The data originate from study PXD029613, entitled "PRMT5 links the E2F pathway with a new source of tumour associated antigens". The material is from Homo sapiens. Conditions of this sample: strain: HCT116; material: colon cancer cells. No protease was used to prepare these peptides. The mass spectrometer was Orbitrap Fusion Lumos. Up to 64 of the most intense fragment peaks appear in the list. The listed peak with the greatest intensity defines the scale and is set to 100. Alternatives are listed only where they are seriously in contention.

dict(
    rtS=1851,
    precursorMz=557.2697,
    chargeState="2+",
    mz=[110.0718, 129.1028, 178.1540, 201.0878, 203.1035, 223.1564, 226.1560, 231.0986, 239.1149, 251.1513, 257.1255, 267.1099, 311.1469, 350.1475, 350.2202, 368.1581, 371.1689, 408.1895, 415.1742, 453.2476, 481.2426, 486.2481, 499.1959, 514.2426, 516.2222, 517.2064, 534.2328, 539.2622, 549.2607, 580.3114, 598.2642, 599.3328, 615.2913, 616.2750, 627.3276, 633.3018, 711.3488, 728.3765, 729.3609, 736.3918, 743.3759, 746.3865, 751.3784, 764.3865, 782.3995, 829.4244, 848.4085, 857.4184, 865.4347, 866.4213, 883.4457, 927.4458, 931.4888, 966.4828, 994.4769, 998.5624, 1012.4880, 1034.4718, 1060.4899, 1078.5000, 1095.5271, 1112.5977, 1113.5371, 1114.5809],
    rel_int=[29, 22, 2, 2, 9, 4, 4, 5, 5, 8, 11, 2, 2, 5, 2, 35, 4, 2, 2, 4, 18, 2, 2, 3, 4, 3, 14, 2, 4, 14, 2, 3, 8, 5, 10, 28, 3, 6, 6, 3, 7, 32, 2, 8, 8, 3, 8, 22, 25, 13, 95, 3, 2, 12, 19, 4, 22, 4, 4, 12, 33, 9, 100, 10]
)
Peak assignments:
  257.13 y2
  371.17 y3
  534.23 y4
  633.30 y5
  746.39 y6
  883.45 y7
  1012.49 y8
  231.10 b2
  368.16 b3
  481.24 b4
  580.31 b5
  743.38 b6
  857.42 b7
  994.48 b8
  239.11 y2-18
  516.22 y4-18
  517.21 y4-17
  615.29 y5-18
  616.28 y5-17
  728.38 y6-18
  729.36 y6-17
  865.43 y7-18
  866.42 y7-17
  350.15 b3-18
  203.10 a2
  453.25 a4
  829.42 a7
  966.48 a8
  1113.54 p
  223.16 int HL-28
  251.15 int HL
  267.11 int EH
  350.22 int HLV
  415.17 int YNH
  514.24 int VYNH
  110.07 immonium H
Assignment: TEHLVYNHT
Reliability: 99%
Share of listed intensity explained: 77% | From protein: Kunitz-type protease inhibitor 1 (SPINT1, O43278) | Location: 517-525 | Order not fixed by the main ion series: none